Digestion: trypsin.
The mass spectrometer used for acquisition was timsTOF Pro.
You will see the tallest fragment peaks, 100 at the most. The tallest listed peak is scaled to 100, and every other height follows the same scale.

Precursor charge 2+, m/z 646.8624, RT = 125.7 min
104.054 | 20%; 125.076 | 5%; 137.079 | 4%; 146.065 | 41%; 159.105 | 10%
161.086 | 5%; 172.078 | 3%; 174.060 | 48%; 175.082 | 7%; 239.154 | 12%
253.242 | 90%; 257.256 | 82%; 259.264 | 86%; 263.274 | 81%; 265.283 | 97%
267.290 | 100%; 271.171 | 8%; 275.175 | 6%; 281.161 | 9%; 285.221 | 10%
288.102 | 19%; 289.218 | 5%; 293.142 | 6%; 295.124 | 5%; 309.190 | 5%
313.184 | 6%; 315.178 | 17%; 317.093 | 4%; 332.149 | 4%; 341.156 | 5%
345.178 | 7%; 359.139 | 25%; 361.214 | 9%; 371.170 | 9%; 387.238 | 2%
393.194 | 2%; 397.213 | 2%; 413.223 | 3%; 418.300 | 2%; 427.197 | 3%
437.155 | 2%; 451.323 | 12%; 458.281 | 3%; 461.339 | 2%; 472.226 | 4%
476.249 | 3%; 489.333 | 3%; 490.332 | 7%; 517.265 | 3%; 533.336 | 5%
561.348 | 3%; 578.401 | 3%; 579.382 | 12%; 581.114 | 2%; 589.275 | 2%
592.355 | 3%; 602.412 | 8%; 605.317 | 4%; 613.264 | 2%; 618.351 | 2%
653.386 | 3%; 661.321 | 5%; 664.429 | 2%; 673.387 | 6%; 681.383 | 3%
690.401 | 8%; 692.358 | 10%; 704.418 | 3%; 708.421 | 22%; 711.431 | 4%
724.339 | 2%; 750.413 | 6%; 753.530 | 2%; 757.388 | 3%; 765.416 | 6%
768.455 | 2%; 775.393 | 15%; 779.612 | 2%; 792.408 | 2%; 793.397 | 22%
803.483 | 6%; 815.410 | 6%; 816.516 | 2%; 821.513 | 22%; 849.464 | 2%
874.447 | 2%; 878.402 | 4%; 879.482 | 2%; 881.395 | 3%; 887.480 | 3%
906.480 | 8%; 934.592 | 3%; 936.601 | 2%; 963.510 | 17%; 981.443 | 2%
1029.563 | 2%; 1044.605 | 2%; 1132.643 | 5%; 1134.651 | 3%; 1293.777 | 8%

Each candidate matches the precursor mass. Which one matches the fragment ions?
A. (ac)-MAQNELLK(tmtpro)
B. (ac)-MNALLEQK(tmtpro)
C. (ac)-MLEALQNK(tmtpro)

Candidate B. Per candidate, the matched b and y ions number 2 for A, 9 for B and 2 for C.

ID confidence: 0.99
Fragment matches:
451.323: y1
579.382: y2
708.421: y3
821.513: y4
934.592: y5
174.060: b1
288.102: b2
359.139: b3
472.226: b4
690.401: y3-18
803.483: y4-18
146.065: a1
104.054: imm M